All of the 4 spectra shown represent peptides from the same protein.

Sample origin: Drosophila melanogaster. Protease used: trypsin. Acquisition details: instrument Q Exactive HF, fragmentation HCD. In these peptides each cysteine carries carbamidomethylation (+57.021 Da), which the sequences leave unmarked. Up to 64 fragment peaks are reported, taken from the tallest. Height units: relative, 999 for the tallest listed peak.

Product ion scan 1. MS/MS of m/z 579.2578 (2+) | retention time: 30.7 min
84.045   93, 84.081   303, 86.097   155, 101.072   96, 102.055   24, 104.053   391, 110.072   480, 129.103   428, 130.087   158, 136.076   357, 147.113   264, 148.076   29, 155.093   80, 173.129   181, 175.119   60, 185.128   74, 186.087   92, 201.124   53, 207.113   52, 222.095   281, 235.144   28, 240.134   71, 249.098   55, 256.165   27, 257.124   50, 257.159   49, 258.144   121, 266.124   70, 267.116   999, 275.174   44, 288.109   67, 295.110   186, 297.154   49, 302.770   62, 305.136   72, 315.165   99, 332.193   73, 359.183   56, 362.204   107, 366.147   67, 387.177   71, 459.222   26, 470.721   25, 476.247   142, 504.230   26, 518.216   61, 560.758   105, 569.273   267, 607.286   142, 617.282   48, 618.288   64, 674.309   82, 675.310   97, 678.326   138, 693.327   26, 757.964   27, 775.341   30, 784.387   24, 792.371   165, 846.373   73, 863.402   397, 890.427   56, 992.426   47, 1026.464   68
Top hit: MYANAMNSQK
P(correct): 99%
Peak labels: a2 = 267.12, y1-H2O = 129.10, y8 = 863.40, imm M = 104.05, imm Y = 136.08, imm K-NH3 = 84.08, y1 = 147.11, b2 = 295.11, y7 = 792.37, y1-NH3 = 130.09, y5 = 607.29, y4 = 476.25, y6 = 678.33, y2-NH3 = 258.14, y3 = 362.20, imm Q = 101.07, imm Q-NH3 = 84.05, AN internal = 186.09, y8-NH3 = 846.37, y9 = 1026.46, b3 = 366.15, ANA internal = 257.12, y2-H2O = 257.16, y2 = 275.17, y7-NH3 = 775.34, y4-NH3 = 459.22

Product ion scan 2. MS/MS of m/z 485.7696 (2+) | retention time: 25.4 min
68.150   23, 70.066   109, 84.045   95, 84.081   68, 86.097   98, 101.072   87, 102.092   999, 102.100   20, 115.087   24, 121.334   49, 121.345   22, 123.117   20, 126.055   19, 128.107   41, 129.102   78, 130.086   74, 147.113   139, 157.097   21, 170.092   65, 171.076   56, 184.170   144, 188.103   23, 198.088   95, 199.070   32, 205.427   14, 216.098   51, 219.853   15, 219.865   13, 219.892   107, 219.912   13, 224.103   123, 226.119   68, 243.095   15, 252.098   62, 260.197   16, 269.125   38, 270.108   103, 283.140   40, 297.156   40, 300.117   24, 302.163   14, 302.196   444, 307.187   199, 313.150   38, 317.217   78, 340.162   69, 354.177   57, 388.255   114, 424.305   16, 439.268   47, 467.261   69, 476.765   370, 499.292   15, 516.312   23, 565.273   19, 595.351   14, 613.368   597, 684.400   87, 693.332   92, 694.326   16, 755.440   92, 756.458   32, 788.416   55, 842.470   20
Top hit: QSAAPQAGIK
P(correct): 99%
Peak labels: y6 = 613.37, precursor-H2O²⁺ = 476.77, y6²⁺ = 307.19, y1 = 147.11, y4 = 388.26, imm P = 70.07, b3-NH3 = 270.11, imm L/I = 86.10, imm Q-NH3 = 84.05, b2-H2O = 198.09, y8 = 755.44, b8-H2O = 693.33, a1 = 101.07, y7 = 684.40, y3 = 317.22, y1-H2O = 129.10, y1-NH3 = 130.09, PQAGI internal = 467.26, b4-H2O = 340.16, imm K-NH3 = 84.08, PQ internal = 226.12, PQAG internal = 354.18, b2 = 216.10, APQ internal = 297.16, b3-H2O = 269.13, b2-NH3 = 199.07, y5 = 516.31, a2 = 188.10, y9 = 842.47, b6-H2O = 565.27, y2 = 260.20, y5-NH3 = 499.29

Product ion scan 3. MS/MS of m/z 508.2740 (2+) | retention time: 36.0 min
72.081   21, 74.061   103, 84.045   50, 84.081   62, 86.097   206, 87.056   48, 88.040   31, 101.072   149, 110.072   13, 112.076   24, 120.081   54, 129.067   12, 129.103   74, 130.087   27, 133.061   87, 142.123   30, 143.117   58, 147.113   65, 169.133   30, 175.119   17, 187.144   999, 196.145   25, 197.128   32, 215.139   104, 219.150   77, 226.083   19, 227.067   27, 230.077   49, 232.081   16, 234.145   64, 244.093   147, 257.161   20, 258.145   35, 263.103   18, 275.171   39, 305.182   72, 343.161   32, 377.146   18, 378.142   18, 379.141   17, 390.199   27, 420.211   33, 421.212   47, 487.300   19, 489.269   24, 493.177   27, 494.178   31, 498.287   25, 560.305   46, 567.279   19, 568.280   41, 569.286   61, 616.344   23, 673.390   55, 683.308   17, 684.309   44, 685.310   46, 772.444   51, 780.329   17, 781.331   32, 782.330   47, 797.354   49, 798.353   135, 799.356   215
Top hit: DQVLAVDQK
P(correct): 99%
Peak labels: imm L/I = 86.10, imm Q = 101.07, b2 = 244.09, y1-H2O = 129.10, y1 = 147.11, imm K-NH3 = 84.08, y6 = 673.39, imm Q-NH3 = 84.05, y5 = 560.31, y2 = 275.17, y2-NH3 = 258.15, b3 = 343.16, a1 = 88.04, y1-NH3 = 130.09, y3 = 390.20, b2-NH3 = 227.07, y4 = 489.27, imm V = 72.08, y2-H2O = 257.16, b2-H2O = 226.08

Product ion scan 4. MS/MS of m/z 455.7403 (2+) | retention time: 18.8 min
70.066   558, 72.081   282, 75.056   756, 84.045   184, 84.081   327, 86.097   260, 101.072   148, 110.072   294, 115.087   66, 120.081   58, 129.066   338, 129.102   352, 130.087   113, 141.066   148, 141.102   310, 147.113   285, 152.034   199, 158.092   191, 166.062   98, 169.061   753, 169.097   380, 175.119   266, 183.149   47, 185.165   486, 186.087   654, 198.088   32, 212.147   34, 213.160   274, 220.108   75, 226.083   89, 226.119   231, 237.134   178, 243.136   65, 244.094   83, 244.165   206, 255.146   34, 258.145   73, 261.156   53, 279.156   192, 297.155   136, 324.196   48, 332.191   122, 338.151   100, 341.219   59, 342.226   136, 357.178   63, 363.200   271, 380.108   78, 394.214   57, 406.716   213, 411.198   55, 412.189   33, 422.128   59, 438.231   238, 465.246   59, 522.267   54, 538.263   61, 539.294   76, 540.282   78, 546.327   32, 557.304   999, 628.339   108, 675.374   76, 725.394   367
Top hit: GQPAPQANK
P(correct): 99%
Peak labels: y5 = 557.30, b2-NH3 = 169.06, b2 = 186.09, imm P = 70.07, y7 = 725.39, y1-H2O = 129.10, imm K-NH3 = 84.08, y1 = 147.11, y7²⁺ = 363.20, y5²⁺ = 279.16, a2 = 158.09, imm Q-NH3 = 84.05, imm Q = 101.07, QPA internal = 297.16, y3 = 332.19, y1-NH3 = 130.09, y6 = 628.34, y5-NH3 = 540.28, PAPQA internal = 465.25, PQAN internal = 411.20, y2 = 261.16, a3 = 255.15

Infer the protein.
Transcription factor BTF3 (uncNacbeta, Q9VPR2).

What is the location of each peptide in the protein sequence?
MYANAMNSQK (115-124), GQPAPQANK (236-244), DQVLAVDQK (267-275), QSAAPQAGIK (645-654).

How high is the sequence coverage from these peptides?
5% of the sequence (38 out of 795 residues).